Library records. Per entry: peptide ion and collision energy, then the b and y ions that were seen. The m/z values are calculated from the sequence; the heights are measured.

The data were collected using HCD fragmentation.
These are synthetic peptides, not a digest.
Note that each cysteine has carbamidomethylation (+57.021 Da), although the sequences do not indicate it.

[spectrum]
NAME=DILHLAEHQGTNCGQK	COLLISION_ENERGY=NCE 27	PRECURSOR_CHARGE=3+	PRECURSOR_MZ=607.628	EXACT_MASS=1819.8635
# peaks
740.341 100.00 "y13 2+"
671.812 77.98 "y12 2+"
796.884 77.98 "y14 2+"
764.336 64.01 "y7"
529.275 62.01 "b9 2+"
229.118 30.00 "b2"
615.270 27.00 "y11 2+"
792.425 27.00 "b7"
465.246 24.00 "b8 2+"
479.261 21.00 "b4"
892.394 21.00 "y8"
515.230 17.00 "y9 2+"
929.484 17.00 "b8"
147.113 15.00 "y1"
446.701 12.00 "y8 2+"
707.314 11.00 "y6"
773.857 11.00 "b14 2+"
557.786 10.00 "b10 2+"
606.266 9.00 "y5"
1229.533 8.00 "y11"
332.193 7.00 "y3"
579.751 7.00 "y10 2+"
665.331 7.00 "b12 2+"
837.886 7.00 "b15 2+"
1158.496 5.00 "y10"

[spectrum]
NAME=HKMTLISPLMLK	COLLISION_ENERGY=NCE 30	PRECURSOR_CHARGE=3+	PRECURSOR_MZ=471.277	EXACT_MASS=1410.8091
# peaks
688.406 100.00 "y6"
601.374 81.01 "y5"
611.333 40.99 "b5"
301.191 39.99 "y5 2+"
801.490 25.00 "y7"
391.237 24.00 "y3"
504.321 17.00 "y4"
344.707 16.00 "y6 2+"
260.197 14.00 "y2"
147.113 12.00 "y1"
266.161 10.00 "b2"
724.417 9.00 "b6"
306.170 8.00 "b5 2+"
397.202 7.00 "b3"
498.249 7.00 "b4"
406.228 5.00 "b7 2+"
454.755 5.00 "b8 2+"
362.712 4.00 "b6 2+"
511.297 4.00 "b9 2+"
811.449 4.00 "b7"
1021.586 1.00 "b9"

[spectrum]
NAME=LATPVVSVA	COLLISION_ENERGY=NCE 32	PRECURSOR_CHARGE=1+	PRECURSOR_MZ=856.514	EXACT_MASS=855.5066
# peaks
383.229 100.00 "b4"
482.297 94.82 "b5"
571.345 72.41 "y6"
286.176 60.35 "b3"
581.366 32.76 "b6"
185.128 31.03 "b2"
375.224 18.97 "y4"
189.123 17.24 "y2"
668.398 13.79 "b7"
672.393 10.35 "y7"
276.155 6.90 "y3"
767.466 3.45 "b8"

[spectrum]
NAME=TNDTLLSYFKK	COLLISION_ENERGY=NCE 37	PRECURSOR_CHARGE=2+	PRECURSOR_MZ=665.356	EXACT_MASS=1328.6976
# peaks
785.456 100.00 "y6"
672.372 99.02 "y5"
216.098 89.99 "b2"
275.208 79.00 "y2"
422.276 71.00 "y3"
331.125 70.02 "b3"
898.540 47.00 "y7"
1114.614 39.99 "y9"
999.587 36.01 "y8"
585.340 35.01 "y4"
147.113 34.01 "y1"
432.173 24.00 "b4"
545.257 7.00 "b5"
658.341 3.00 "b6"
1228.657 3.00 "y10"
557.811 2.00 "y9 2+"

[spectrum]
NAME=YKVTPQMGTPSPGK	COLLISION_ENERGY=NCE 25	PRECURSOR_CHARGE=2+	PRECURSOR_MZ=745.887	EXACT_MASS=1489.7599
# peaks
999.493 100.00 "y10"
1100.541 57.13 "y11"
1199.609 57.13 "y12"
292.166 50.00 "b2"
492.282 42.85 "b4"
301.187 35.72 "y3"
391.234 35.72 "b3"
485.272 21.42 "y5"
1190.587 21.42 "b11"
643.341 14.28 "y7"
664.356 14.28 "y13 2+"
1006.503 14.28 "b9"

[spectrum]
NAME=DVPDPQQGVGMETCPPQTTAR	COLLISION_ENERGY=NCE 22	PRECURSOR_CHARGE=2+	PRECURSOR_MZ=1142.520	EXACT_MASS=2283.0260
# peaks
1035.473 100.00 "y19 2+"
929.433 37.01 "y17 2+"
770.416 23.00 "y7"
1348.598 15.00 "y12"
936.442 8.00 "b9"
1504.688 8.00 "y14"
1514.625 7.00 "b14"
930.446 5.00 "y8"
1160.536 5.00 "y10"
780.352 4.00 "b7"
1031.494 4.00 "y9"
1124.504 3.00 "b11"
175.119 2.00 "y1"
448.251 2.00 "y4"
673.363 2.00 "y6"
1253.547 2.00 "b12"
1291.577 2.00 "y11"
1447.667 2.00 "y13"
1632.747 2.00 "y15"
246.156 1.00 "y2"
347.204 1.00 "y3"
652.294 1.00 "b6"
837.374 1.00 "b8"
993.464 1.00 "b10"
1085.007 1.00 "y20 2+"
1354.594 1.00 "b13"
1857.858 1.00 "y17"

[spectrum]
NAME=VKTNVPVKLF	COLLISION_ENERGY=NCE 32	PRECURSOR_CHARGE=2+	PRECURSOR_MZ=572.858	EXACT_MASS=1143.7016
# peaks
603.386 100.00 "y5"
917.545 66.99 "y8"
228.171 62.01 "b2"
279.170 42.99 "y2"
407.265 42.99 "y3"
738.451 41.99 "b7"
542.330 40.99 "b5"
166.086 30.00 "y1"
523.324 27.00 "y9 2+"
866.546 18.99 "b8"
443.261 18.01 "b4"
490.319 18.01 "b9 2+"
639.382 17.00 "b6"
329.218 14.00 "b3"
702.455 11.00 "y6"
816.498 11.00 "y7"
1045.641 5.00 "y9"
506.334 3.00 "y4"

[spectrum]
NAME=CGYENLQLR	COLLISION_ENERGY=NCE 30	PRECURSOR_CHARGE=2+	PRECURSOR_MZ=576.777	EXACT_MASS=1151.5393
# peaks
772.431 100.00 "y6"
643.389 72.02 "y5"
935.495 64.01 "y7"
218.059 60.99 "b2"
381.123 48.00 "b3"
992.516 47.00 "y8"
416.262 39.99 "y3"
288.203 26.00 "y2"
529.346 26.00 "y4"
175.119 24.00 "y1"
510.165 11.00 "b4"
468.251 3.00 "y7 2+"
624.208 2.00 "b5"
737.292 2.00 "b6"
865.351 1.00 "b7"

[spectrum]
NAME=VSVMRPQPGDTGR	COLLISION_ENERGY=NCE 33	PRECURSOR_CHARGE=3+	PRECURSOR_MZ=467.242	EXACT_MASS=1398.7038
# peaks
650.825 100.00 "y12 2+"
607.309 50.00 "y11 2+"
333.188 34.01 "y3"
557.775 26.00 "y10 2+"
602.289 12.00 "y6"
187.108 11.00 "b2"
827.401 11.00 "y8"
175.119 5.00 "y1"
492.254 4.00 "y9 2+"
301.648 3.00 "y6 2+"
505.237 3.00 "y5"
414.204 2.00 "y8 2+"
448.215 2.00 "y4"
798.429 2.00 "b7"